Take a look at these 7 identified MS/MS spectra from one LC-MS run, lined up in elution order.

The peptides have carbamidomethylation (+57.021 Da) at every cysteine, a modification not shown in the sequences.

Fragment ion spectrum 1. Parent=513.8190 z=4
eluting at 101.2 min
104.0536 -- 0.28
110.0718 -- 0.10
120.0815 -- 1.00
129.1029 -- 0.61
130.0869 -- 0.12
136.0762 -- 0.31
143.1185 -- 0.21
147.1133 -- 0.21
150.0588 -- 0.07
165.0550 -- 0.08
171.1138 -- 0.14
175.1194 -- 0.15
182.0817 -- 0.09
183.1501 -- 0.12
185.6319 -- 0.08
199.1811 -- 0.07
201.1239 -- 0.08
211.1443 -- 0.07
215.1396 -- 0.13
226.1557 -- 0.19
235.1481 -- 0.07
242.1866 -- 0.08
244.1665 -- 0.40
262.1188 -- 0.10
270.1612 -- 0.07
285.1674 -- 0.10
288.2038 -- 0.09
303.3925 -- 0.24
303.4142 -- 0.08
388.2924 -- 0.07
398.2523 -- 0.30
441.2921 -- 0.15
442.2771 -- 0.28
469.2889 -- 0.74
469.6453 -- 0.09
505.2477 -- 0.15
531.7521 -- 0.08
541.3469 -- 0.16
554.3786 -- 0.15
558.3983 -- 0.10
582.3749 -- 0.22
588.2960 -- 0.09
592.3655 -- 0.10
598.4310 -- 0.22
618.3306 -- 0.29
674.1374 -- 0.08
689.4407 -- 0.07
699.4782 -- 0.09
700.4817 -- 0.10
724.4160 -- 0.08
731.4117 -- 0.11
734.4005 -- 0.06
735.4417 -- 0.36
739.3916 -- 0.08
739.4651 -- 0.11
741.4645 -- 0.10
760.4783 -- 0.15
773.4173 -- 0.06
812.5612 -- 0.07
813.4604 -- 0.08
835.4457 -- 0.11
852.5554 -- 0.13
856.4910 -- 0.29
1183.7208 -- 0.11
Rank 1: RQIALPFRKPLILCTPK via the M+1 peak - 99%
Chemical formula: C95H163N27O21S | Cleavages seen: 9 of 16 | Order not shown by the fragments: R1-Q2, P6-L11, C14-T15
Labelled peaks:
104.0536 -- 0.28 = n/a
110.0718 -- 0.10 = n/a
120.0815 -- 1.00 = immonium F
129.1029 -- 0.61 = y1-H2O
130.0869 -- 0.12 = y1-NH3
136.0762 -- 0.31 = n/a
143.1185 -- 0.21 = n/a
147.1133 -- 0.21 = y1
150.0588 -- 0.07 = n/a
165.0550 -- 0.08 = n/a
171.1138 -- 0.14 = n/a
175.1194 -- 0.15 = n/a
182.0817 -- 0.09 = n/a
183.1501 -- 0.12 = n/a
185.6319 -- 0.08 = n/a
199.1811 -- 0.07 = n/a
201.1239 -- 0.08 = n/a
211.1443 -- 0.07 = n/a
215.1396 -- 0.13 = n/a
226.1557 -- 0.19 = y2-H2O
235.1481 -- 0.07 = b4(2+)
242.1866 -- 0.08 = n/a
244.1665 -- 0.40 = y2
262.1188 -- 0.10 = n/a
270.1612 -- 0.07 = n/a
285.1674 -- 0.10 = b2
288.2038 -- 0.09 = n/a
303.3925 -- 0.24 = n/a
303.4142 -- 0.08 = n/a
388.2924 -- 0.07 = n/a
398.2523 -- 0.30 = b3
441.2921 -- 0.15 = a4
442.2771 -- 0.28 = n/a
469.2889 -- 0.74 = b4
469.6453 -- 0.09 = n/a
505.2477 -- 0.15 = y4
531.7521 -- 0.08 = n/a
541.3469 -- 0.16 = n/a
554.3786 -- 0.15 = a5
558.3983 -- 0.10 = n/a
582.3749 -- 0.22 = b5
588.2960 -- 0.09 = n/a
592.3655 -- 0.10 = n/a
598.4310 -- 0.22 = n/a
618.3306 -- 0.29 = y5
674.1374 -- 0.08 = n/a
689.4407 -- 0.07 = n/a
699.4782 -- 0.09 = n/a
700.4817 -- 0.10 = n/a
724.4160 -- 0.08 = n/a
731.4117 -- 0.11 = y6
734.4005 -- 0.06 = n/a
735.4417 -- 0.36 = y12(2+)
739.3916 -- 0.08 = n/a
739.4651 -- 0.11 = int(PFRKPL)
741.4645 -- 0.10 = n/a
760.4783 -- 0.15 = n/a
773.4173 -- 0.06 = n/a
812.5612 -- 0.07 = n/a
813.4604 -- 0.08 = n/a
835.4457 -- 0.11 = n/a
852.5554 -- 0.13 = n/a
856.4910 -- 0.29 = n/a
1183.7208 -- 0.11 = n/a

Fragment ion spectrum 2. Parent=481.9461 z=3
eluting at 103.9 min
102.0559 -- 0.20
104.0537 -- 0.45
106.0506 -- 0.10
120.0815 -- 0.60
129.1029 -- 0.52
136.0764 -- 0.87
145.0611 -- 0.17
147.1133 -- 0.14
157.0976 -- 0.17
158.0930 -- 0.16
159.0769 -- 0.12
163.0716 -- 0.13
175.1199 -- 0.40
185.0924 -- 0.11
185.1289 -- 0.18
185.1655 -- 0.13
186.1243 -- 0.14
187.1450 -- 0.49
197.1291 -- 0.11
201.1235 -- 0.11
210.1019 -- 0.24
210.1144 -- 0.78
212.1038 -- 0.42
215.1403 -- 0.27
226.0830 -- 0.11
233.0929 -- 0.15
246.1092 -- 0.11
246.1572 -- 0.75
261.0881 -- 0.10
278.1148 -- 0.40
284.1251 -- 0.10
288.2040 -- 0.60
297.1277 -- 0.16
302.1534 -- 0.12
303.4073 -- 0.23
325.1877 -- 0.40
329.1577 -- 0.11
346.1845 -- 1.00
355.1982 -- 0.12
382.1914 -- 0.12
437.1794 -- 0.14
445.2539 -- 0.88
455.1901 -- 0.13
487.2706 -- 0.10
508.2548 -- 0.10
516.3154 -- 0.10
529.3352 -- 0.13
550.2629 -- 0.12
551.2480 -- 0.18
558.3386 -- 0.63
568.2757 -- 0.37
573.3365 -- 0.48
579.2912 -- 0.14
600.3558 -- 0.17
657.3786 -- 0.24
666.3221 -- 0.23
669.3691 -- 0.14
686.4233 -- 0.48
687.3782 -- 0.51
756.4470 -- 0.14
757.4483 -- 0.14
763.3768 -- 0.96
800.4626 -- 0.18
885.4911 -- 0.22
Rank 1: GKGLMIGVELVGNR via the M+1 peak - 99%
Chemical formula: C62H111N19O18S | Cleavages seen: 9 of 13 | Order not shown by the fragments: G1-K2, G3-M5, G12-N13
Labelled peaks:
102.0559 -- 0.20 = immonium E
104.0537 -- 0.45 = immonium M
106.0506 -- 0.10 = n/a
120.0815 -- 0.60 = n/a
129.1029 -- 0.52 = n/a
136.0764 -- 0.87 = n/a
145.0611 -- 0.17 = n/a
147.1133 -- 0.14 = n/a
157.0976 -- 0.17 = n/a
158.0930 -- 0.16 = y1-NH3
159.0769 -- 0.12 = n/a
163.0716 -- 0.13 = n/a
175.1199 -- 0.40 = y1
185.0924 -- 0.11 = n/a
185.1289 -- 0.18 = n/a
185.1655 -- 0.13 = n/a
186.1243 -- 0.14 = b2
187.1450 -- 0.49 = n/a
197.1291 -- 0.11 = n/a
201.1235 -- 0.11 = n/a
210.1019 -- 0.24 = n/a
210.1144 -- 0.78 = n/a
212.1038 -- 0.42 = n/a
215.1403 -- 0.27 = n/a
226.0830 -- 0.11 = n/a
233.0929 -- 0.15 = n/a
246.1092 -- 0.11 = n/a
246.1572 -- 0.75 = n/a
261.0881 -- 0.10 = n/a
278.1148 -- 0.40 = n/a
284.1251 -- 0.10 = n/a
288.2040 -- 0.60 = n/a
297.1277 -- 0.16 = n/a
302.1534 -- 0.12 = int(GLM)
303.4073 -- 0.23 = n/a
325.1877 -- 0.40 = n/a
329.1577 -- 0.11 = y3-NH3
346.1845 -- 1.00 = y3
355.1982 -- 0.12 = n/a
382.1914 -- 0.12 = n/a
437.1794 -- 0.14 = n/a
445.2539 -- 0.88 = y4
455.1901 -- 0.13 = n/a
487.2706 -- 0.10 = b5
508.2548 -- 0.10 = n/a
516.3154 -- 0.10 = n/a
529.3352 -- 0.13 = n/a
550.2629 -- 0.12 = n/a
551.2480 -- 0.18 = n/a
558.3386 -- 0.63 = y5
568.2757 -- 0.37 = n/a
573.3365 -- 0.48 = n/a
579.2912 -- 0.14 = n/a
600.3558 -- 0.17 = b6
657.3786 -- 0.24 = b7
666.3221 -- 0.23 = n/a
669.3691 -- 0.14 = y6-H2O
686.4233 -- 0.48 = n/a
687.3782 -- 0.51 = y6
756.4470 -- 0.14 = b8
757.4483 -- 0.14 = b8 isotope
763.3768 -- 0.96 = n/a
800.4626 -- 0.18 = n/a
885.4911 -- 0.22 = b9

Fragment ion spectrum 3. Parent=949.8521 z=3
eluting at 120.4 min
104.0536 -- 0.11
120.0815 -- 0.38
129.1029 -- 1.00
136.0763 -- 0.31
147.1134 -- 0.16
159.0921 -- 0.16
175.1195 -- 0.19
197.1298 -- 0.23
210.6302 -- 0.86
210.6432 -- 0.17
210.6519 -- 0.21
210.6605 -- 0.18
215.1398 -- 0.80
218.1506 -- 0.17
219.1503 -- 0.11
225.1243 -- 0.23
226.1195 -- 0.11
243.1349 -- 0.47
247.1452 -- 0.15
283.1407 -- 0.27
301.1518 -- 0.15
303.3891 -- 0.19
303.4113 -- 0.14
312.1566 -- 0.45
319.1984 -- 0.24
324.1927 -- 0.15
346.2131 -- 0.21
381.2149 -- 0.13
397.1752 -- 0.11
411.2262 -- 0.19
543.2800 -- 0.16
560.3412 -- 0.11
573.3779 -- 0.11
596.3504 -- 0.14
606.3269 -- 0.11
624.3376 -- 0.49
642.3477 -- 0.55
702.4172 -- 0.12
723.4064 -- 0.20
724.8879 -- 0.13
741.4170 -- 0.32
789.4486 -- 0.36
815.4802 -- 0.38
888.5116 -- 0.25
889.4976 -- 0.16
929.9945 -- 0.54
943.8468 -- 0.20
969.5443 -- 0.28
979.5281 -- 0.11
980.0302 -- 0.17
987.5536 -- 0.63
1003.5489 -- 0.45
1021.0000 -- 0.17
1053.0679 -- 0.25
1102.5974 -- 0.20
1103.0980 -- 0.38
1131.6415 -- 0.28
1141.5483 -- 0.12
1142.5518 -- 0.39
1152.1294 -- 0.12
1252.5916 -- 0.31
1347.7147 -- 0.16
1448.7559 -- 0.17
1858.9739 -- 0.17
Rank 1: ELGDKVVFVPVDVTSEKDVSAALQTAK via the M+2 peak - 99%
Chemical formula: C126H209N31O43 | Cleavages seen: 16 of 26 | Order not shown by the fragments: E1-L2, G3-K5, F8-V9, P10-V13, S15-E16, L23-Q24
Labelled peaks:
104.0536 -- 0.11 = n/a
120.0815 -- 0.38 = immonium F
129.1029 -- 1.00 = y1-H2O
136.0763 -- 0.31 = n/a
147.1134 -- 0.16 = y1
159.0921 -- 0.16 = n/a
175.1195 -- 0.19 = n/a
197.1298 -- 0.23 = int(VP)
210.6302 -- 0.86 = n/a
210.6432 -- 0.17 = n/a
210.6519 -- 0.21 = n/a
210.6605 -- 0.18 = n/a
215.1398 -- 0.80 = a2
218.1506 -- 0.17 = y2
219.1503 -- 0.11 = int(VF-CO)
225.1243 -- 0.23 = b2-H2O
226.1195 -- 0.11 = n/a
243.1349 -- 0.47 = b2
247.1452 -- 0.15 = int(VF)
283.1407 -- 0.27 = n/a
301.1518 -- 0.15 = int(GDK)
303.3891 -- 0.19 = n/a
303.4113 -- 0.14 = n/a
312.1566 -- 0.45 = int(PVD)
319.1984 -- 0.24 = y3
324.1927 -- 0.15 = n/a
346.2131 -- 0.21 = int(VVF)
381.2149 -- 0.13 = n/a
397.1752 -- 0.11 = b4-H2O
411.2262 -- 0.19 = int(VPVD)
543.2800 -- 0.16 = b5
560.3412 -- 0.11 = y5
573.3779 -- 0.11 = n/a
596.3504 -- 0.14 = n/a
606.3269 -- 0.11 = n/a
624.3376 -- 0.49 = b6-H2O
642.3477 -- 0.55 = b6
702.4172 -- 0.12 = y7
723.4064 -- 0.20 = b7-H2O
724.8879 -- 0.13 = y14(2+)
741.4170 -- 0.32 = b7
789.4486 -- 0.36 = y8
815.4802 -- 0.38 = n/a
888.5116 -- 0.25 = y9
889.4976 -- 0.16 = n/a
929.9945 -- 0.54 = y18(2+)
943.8468 -- 0.20 = n/a
969.5443 -- 0.28 = b9-H2O
979.5281 -- 0.11 = n/a
980.0302 -- 0.17 = n/a
987.5536 -- 0.63 = b9
1003.5489 -- 0.45 = y10
1021.0000 -- 0.17 = n/a
1053.0679 -- 0.25 = y20(2+)
1102.5974 -- 0.20 = y21(2+)
1103.0980 -- 0.38 = y21(2+) isotope
1131.6415 -- 0.28 = y11
1141.5483 -- 0.12 = n/a
1142.5518 -- 0.39 = n/a
1152.1294 -- 0.12 = y22(2+)
1252.5916 -- 0.31 = n/a
1347.7147 -- 0.16 = y13
1448.7559 -- 0.17 = y14
1858.9739 -- 0.17 = y18

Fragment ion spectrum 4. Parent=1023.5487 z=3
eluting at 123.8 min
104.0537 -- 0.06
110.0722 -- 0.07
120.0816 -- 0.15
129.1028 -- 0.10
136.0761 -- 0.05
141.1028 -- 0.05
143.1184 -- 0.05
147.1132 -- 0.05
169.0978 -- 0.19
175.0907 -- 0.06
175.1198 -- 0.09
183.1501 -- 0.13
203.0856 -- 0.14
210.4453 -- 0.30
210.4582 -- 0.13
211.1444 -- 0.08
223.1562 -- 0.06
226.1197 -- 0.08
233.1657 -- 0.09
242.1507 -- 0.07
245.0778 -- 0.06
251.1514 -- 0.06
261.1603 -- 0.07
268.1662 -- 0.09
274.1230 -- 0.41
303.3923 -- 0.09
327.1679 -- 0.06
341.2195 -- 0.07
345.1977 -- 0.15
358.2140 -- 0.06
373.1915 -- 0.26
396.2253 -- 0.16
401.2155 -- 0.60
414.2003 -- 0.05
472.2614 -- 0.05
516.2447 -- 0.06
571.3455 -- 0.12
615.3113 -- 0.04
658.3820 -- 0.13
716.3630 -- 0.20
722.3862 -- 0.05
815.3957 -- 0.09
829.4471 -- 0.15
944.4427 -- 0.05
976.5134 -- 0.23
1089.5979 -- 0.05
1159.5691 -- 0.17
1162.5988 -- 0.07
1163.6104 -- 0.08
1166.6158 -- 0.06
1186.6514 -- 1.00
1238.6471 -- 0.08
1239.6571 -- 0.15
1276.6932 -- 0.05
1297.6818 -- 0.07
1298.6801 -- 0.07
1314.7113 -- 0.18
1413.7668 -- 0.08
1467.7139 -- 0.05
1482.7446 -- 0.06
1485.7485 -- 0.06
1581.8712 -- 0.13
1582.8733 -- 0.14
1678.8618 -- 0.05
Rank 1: MAAVVDEVEKSPQTPAVQPIFITVDPER via the M+2 peak - 90%
Chemical formula: C136H220N34O44S | Cleavages seen: 19 of 27 | Order not shown by the fragments: M1-A2, D6-V8, K10-S11, P12-T14, P15-A16, P26-E27
Labelled peaks:
104.0537 -- 0.06 = immonium M
110.0722 -- 0.07 = n/a
120.0816 -- 0.15 = immonium F
129.1028 -- 0.10 = n/a
136.0761 -- 0.05 = n/a
141.1028 -- 0.05 = int(PA-CO)
143.1184 -- 0.05 = n/a
147.1132 -- 0.05 = n/a
169.0978 -- 0.19 = int(PA)
175.0907 -- 0.06 = a2
175.1198 -- 0.09 = y1
183.1501 -- 0.13 = int(PI-CO)
203.0856 -- 0.14 = b2
210.4453 -- 0.30 = n/a
210.4582 -- 0.13 = n/a
211.1444 -- 0.08 = int(PI)
223.1562 -- 0.06 = n/a
226.1197 -- 0.08 = int(PQ)
233.1657 -- 0.09 = int(IF-CO)
242.1507 -- 0.07 = int(AAV)
245.0778 -- 0.06 = int(DE)
251.1514 -- 0.06 = n/a
261.1603 -- 0.07 = int(IF)
268.1662 -- 0.09 = int(PAV)
274.1230 -- 0.41 = b3
303.3923 -- 0.09 = n/a
327.1679 -- 0.06 = int(PQT)
341.2195 -- 0.07 = int(AAVV)
345.1977 -- 0.15 = a4
358.2140 -- 0.06 = int(PIF)
373.1915 -- 0.26 = b4
396.2253 -- 0.16 = int(PAVQ)
401.2155 -- 0.60 = y3
414.2003 -- 0.05 = int(SPQT)
472.2614 -- 0.05 = b5
516.2447 -- 0.06 = y4
571.3455 -- 0.12 = n/a
615.3113 -- 0.04 = y5
658.3820 -- 0.13 = n/a
716.3630 -- 0.20 = y6
722.3862 -- 0.05 = n/a
815.3957 -- 0.09 = b8
829.4471 -- 0.15 = y7
944.4427 -- 0.05 = b9
976.5134 -- 0.23 = y8
1089.5979 -- 0.05 = y9
1159.5691 -- 0.17 = b11
1162.5988 -- 0.07 = n/a
1163.6104 -- 0.08 = n/a
1166.6158 -- 0.06 = n/a
1186.6514 -- 1.00 = y10
1238.6471 -- 0.08 = n/a
1239.6571 -- 0.15 = n/a
1276.6932 -- 0.05 = n/a
1297.6818 -- 0.07 = y11-NH3
1298.6801 -- 0.07 = y11-NH3 isotope
1314.7113 -- 0.18 = y11
1413.7668 -- 0.08 = y12
1467.7139 -- 0.05 = b14-H2O
1482.7446 -- 0.06 = n/a
1485.7485 -- 0.06 = n/a
1581.8712 -- 0.13 = y14
1582.8733 -- 0.14 = y14 isotope
1678.8618 -- 0.05 = n/a

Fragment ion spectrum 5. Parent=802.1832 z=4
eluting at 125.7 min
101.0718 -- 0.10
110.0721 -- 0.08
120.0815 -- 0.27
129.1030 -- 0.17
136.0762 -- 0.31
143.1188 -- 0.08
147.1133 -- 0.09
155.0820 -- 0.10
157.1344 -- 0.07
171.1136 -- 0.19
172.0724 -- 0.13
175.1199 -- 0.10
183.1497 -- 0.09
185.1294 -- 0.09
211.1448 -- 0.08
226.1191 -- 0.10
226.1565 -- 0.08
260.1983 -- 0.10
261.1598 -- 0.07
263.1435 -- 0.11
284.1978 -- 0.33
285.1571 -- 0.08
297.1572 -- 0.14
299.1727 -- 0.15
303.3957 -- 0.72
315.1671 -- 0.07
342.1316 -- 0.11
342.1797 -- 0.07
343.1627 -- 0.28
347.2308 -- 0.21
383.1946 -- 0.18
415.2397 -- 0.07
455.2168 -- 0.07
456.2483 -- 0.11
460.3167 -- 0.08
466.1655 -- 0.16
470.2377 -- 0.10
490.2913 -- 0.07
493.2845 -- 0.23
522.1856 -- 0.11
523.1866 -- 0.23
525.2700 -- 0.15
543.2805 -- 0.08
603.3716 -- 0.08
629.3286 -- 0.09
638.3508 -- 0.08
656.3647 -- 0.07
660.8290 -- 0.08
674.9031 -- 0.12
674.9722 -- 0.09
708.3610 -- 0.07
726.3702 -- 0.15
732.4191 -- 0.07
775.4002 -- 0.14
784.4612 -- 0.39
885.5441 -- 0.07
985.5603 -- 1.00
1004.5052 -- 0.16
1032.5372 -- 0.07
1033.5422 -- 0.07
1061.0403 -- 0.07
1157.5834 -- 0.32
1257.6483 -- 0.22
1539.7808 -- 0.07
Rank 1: GNLGQPTSVSHPHLIQPDELVPGVELTEIK via the M+1 peak - 90%
Chemical formula: C142H230N38O46 | Cleavages seen: 12 of 29 | Order not shown by the fragments: G1-N2, P6-E19, P22-V24, T27-E28
Labelled peaks:
101.0718 -- 0.10 = immonium Q
110.0721 -- 0.08 = immonium H
120.0815 -- 0.27 = n/a
129.1030 -- 0.17 = y1-H2O
136.0762 -- 0.31 = n/a
143.1188 -- 0.08 = n/a
147.1133 -- 0.09 = y1
155.0820 -- 0.10 = n/a
157.1344 -- 0.07 = n/a
171.1136 -- 0.19 = n/a
172.0724 -- 0.13 = b2
175.1199 -- 0.10 = n/a
183.1497 -- 0.09 = n/a
185.1294 -- 0.09 = n/a
211.1448 -- 0.08 = n/a
226.1191 -- 0.10 = n/a
226.1565 -- 0.08 = n/a
260.1983 -- 0.10 = y2
261.1598 -- 0.07 = n/a
263.1435 -- 0.11 = n/a
284.1978 -- 0.33 = n/a
285.1571 -- 0.08 = b3
297.1572 -- 0.14 = n/a
299.1727 -- 0.15 = int(LGQ)
303.3957 -- 0.72 = n/a
315.1671 -- 0.07 = n/a
342.1316 -- 0.11 = int(PDE)
342.1797 -- 0.07 = b4
343.1627 -- 0.28 = n/a
347.2308 -- 0.21 = n/a
383.1946 -- 0.18 = int(PGVE)
415.2397 -- 0.07 = n/a
455.2168 -- 0.07 = int(PDEL)
456.2483 -- 0.11 = n/a
460.3167 -- 0.08 = n/a
466.1655 -- 0.16 = n/a
470.2377 -- 0.10 = b5
490.2913 -- 0.07 = y4
493.2845 -- 0.23 = y9(2+)
522.1856 -- 0.11 = n/a
523.1866 -- 0.23 = n/a
525.2700 -- 0.15 = n/a
543.2805 -- 0.08 = n/a
603.3716 -- 0.08 = y5
629.3286 -- 0.09 = n/a
638.3508 -- 0.08 = n/a
656.3647 -- 0.07 = n/a
660.8290 -- 0.08 = n/a
674.9031 -- 0.12 = n/a
674.9722 -- 0.09 = n/a
708.3610 -- 0.07 = n/a
726.3702 -- 0.15 = n/a
732.4191 -- 0.07 = y6
775.4002 -- 0.14 = n/a
784.4612 -- 0.39 = n/a
885.5441 -- 0.07 = n/a
985.5603 -- 1.00 = y9
1004.5052 -- 0.16 = b19(2+)
1032.5372 -- 0.07 = n/a
1033.5422 -- 0.07 = n/a
1061.0403 -- 0.07 = b20(2+)
1157.5834 -- 0.32 = b12-H2O
1257.6483 -- 0.22 = n/a
1539.7808 -- 0.07 = n/a

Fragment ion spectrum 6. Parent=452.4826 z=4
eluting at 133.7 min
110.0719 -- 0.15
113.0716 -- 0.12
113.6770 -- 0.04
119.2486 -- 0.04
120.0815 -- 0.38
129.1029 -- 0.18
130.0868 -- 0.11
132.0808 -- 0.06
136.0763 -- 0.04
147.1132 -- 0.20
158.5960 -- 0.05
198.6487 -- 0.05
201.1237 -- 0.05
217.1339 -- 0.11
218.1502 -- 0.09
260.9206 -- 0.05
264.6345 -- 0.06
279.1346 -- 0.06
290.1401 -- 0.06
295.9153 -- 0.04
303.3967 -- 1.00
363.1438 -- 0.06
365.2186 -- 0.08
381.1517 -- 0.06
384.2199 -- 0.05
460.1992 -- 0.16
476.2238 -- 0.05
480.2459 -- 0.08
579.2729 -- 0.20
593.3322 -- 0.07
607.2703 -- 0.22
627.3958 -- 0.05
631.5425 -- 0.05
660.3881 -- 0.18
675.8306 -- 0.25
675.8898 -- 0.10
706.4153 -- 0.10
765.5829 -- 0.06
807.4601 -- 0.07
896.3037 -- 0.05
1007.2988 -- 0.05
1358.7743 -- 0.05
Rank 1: GMRDFIENHLLDFAK via the M+1 peak - 98%
Chemical formula: C81H124N22O23S | Cleavages seen: 8 of 14 | Order not shown by the fragments: G1-D4, I6-H9
Labelled peaks:
110.0719 -- 0.15 = immonium H
113.0716 -- 0.12 = n/a
113.6770 -- 0.04 = n/a
119.2486 -- 0.04 = n/a
120.0815 -- 0.38 = immonium F
129.1029 -- 0.18 = y1-H2O
130.0868 -- 0.11 = y1-NH3
132.0808 -- 0.06 = n/a
136.0763 -- 0.04 = n/a
147.1132 -- 0.20 = y1
158.5960 -- 0.05 = n/a
198.6487 -- 0.05 = n/a
201.1237 -- 0.05 = y2-NH3
217.1339 -- 0.11 = n/a
218.1502 -- 0.09 = y2
260.9206 -- 0.05 = n/a
264.6345 -- 0.06 = n/a
279.1346 -- 0.06 = n/a
290.1401 -- 0.06 = n/a
295.9153 -- 0.04 = n/a
303.3967 -- 1.00 = n/a
363.1438 -- 0.06 = int(ENH-H2O)
365.2186 -- 0.08 = y3
381.1517 -- 0.06 = int(ENH)
384.2199 -- 0.05 = n/a
460.1992 -- 0.16 = b4
476.2238 -- 0.05 = n/a
480.2459 -- 0.08 = y4
579.2729 -- 0.20 = a5
593.3322 -- 0.07 = y5
607.2703 -- 0.22 = b5
627.3958 -- 0.05 = n/a
631.5425 -- 0.05 = n/a
660.3881 -- 0.18 = n/a
675.8306 -- 0.25 = n/a
675.8898 -- 0.10 = n/a
706.4153 -- 0.10 = y6
765.5829 -- 0.06 = n/a
807.4601 -- 0.07 = n/a
896.3037 -- 0.05 = n/a
1007.2988 -- 0.05 = n/a
1358.7743 -- 0.05 = n/a

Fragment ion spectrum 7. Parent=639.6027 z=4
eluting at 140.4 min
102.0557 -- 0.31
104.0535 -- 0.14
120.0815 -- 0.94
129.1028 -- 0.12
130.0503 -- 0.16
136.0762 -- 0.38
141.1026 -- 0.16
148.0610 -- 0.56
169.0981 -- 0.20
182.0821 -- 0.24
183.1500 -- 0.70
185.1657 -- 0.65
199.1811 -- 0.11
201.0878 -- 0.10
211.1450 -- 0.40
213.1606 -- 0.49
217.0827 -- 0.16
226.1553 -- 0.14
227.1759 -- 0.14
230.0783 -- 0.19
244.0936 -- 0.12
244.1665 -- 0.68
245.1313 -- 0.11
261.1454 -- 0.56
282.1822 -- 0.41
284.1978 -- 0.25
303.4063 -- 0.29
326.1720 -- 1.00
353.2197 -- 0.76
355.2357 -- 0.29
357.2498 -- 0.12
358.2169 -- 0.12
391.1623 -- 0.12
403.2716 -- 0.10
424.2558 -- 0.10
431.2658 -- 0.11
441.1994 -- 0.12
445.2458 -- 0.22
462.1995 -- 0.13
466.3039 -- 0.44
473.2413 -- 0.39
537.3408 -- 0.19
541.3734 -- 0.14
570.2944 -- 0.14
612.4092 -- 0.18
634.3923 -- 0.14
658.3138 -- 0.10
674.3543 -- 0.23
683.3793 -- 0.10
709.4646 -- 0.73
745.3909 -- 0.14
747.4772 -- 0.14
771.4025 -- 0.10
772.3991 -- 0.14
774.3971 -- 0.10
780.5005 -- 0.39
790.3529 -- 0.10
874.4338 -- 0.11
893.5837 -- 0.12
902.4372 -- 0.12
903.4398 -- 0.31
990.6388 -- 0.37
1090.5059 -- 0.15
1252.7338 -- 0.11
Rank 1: IVAFQDAETDPIDFPIAPALAIPK via the M+3 peak - 99%
Chemical formula: C120H186N26O35 | Cleavages seen: 16 of 23 | Order not shown by the fragments: I1-V2, Q5-D6, T9-D10, P11-I12, D13-F14, L20-A21, P23-K24
Labelled peaks:
102.0557 -- 0.31 = immonium E
104.0535 -- 0.14 = n/a
120.0815 -- 0.94 = immonium F
129.1028 -- 0.12 = y1-H2O
130.0503 -- 0.16 = n/a
136.0762 -- 0.38 = n/a
141.1026 -- 0.16 = n/a
148.0610 -- 0.56 = n/a
169.0981 -- 0.20 = n/a
182.0821 -- 0.24 = n/a
183.1500 -- 0.70 = n/a
185.1657 -- 0.65 = a2
199.1811 -- 0.11 = n/a
201.0878 -- 0.10 = n/a
211.1450 -- 0.40 = n/a
213.1606 -- 0.49 = b2
217.0827 -- 0.16 = n/a
226.1553 -- 0.14 = y2-H2O
227.1759 -- 0.14 = n/a
230.0783 -- 0.19 = n/a
244.0936 -- 0.12 = n/a
244.1665 -- 0.68 = y2
245.1313 -- 0.11 = n/a
261.1454 -- 0.56 = n/a
282.1822 -- 0.41 = int(PIA)
284.1978 -- 0.25 = b3
303.4063 -- 0.29 = n/a
326.1720 -- 1.00 = int(DPI)
353.2197 -- 0.76 = int(IAPA)
355.2357 -- 0.29 = y7(2+)
357.2498 -- 0.12 = y3
358.2169 -- 0.12 = int(FPI)
391.1623 -- 0.12 = int(FQD)
403.2716 -- 0.10 = a4
424.2558 -- 0.10 = n/a
431.2658 -- 0.11 = b4
441.1994 -- 0.12 = int(DPID)
445.2458 -- 0.22 = n/a
462.1995 -- 0.13 = int(AFQD)
466.3039 -- 0.44 = int(PALAI)
473.2413 -- 0.39 = int(PIDF)
537.3408 -- 0.19 = n/a
541.3734 -- 0.14 = y5
570.2944 -- 0.14 = int(PIDFP)
612.4092 -- 0.18 = y6
634.3923 -- 0.14 = n/a
658.3138 -- 0.10 = n/a
674.3543 -- 0.23 = b6
683.3793 -- 0.10 = int(PIDFPI)
709.4646 -- 0.73 = y7
745.3909 -- 0.14 = b7
747.4772 -- 0.14 = n/a
771.4025 -- 0.10 = n/a
772.3991 -- 0.14 = n/a
774.3971 -- 0.10 = n/a
780.5005 -- 0.39 = y8
790.3529 -- 0.10 = n/a
874.4338 -- 0.11 = b8
893.5837 -- 0.12 = y9
902.4372 -- 0.12 = n/a
903.4398 -- 0.31 = n/a
990.6388 -- 0.37 = y10
1090.5059 -- 0.15 = b10
1252.7338 -- 0.11 = y12

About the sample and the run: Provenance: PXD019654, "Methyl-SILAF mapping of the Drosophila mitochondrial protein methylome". The sample was taken from Drosophila melanogaster. The study maps mitochondrial protein methylation in Drosophila larvae using stable isotope labelling of amino acids in flies (methyl-SILAF) on holidic food. These runs appear to test whether folate species contribute methyl groups to proteins: larvae were fed heavy-labelled serine and total lysates were compared with a background run. Proteolysis: trypsin. MS/MS fragmentation: HCD.